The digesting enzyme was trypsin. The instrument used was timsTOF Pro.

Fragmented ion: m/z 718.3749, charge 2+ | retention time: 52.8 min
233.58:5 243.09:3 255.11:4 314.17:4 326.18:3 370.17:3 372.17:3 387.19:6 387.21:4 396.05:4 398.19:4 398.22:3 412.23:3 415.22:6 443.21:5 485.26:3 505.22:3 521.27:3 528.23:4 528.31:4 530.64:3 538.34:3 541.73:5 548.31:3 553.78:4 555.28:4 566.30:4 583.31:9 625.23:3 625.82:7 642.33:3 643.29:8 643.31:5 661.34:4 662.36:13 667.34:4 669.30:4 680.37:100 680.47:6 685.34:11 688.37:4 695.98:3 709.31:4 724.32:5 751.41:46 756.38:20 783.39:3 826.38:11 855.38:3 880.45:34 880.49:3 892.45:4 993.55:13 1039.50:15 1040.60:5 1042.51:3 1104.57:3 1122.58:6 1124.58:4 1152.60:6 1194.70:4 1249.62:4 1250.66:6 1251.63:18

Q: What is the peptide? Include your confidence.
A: LAEELEAPPVPDR
Confidence: almost certain, 99%

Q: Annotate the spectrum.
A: 314.17 is b3 | 370.17 is y3-NH3 | 372.17 is internal EEL | 387.19 is y3 | 415.22 is a4 | 443.21 is b4 | 566.30 is y5-NH3 | 583.31 is y5 | 662.36 is y6-H2O | 667.34 is b6-H2O | 680.37 is y6 | 685.34 is b6 | 751.41 is y7 | 756.38 is b7 | 880.45 is y8 | 993.55 is y9 | 1104.57 is y10-H2O | 1122.58 is y10 | 1251.63 is y11